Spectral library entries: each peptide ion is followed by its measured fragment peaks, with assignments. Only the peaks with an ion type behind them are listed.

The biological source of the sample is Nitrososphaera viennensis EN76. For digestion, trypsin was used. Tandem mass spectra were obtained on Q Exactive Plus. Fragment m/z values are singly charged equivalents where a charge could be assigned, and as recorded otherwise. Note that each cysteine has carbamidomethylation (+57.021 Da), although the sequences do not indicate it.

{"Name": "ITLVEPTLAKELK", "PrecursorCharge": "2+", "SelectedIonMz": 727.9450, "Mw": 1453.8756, "mz_array": [129.102, 147.113, 185.165, 187.144, 197.128, 213.160, 215.139, 229.118, 260.197, 310.212, 314.208, 328.223, 342.204, 389.235, 399.295, 427.293, 443.250, 450.284, 505.800, 517.334, 899.558, 1010.596, 1028.599, 1127.660], "intensity_array": [191, 48, 248, 349, 288, 202, 550, 55, 47, 837, 40, 180, 33, 28, 78, 68, 89, 69, 62, 50, 999, 105, 574, 393], "annotation": ["y1-H2O+", "y1+", "internal LV-CO", "a2+", "b2-H2O+", "internal LV", "b2+", "internal VE", "y2+", "b3-H2O+", "internal TLV", "b3+", "internal LVE", "y3+", "a4+", "b4+", "internal TLVE", "y8++", "y9-H2O++", "y4+", "y8+", "y9-H2O+", "y9+", "y10+"]}
Probability correct: 99%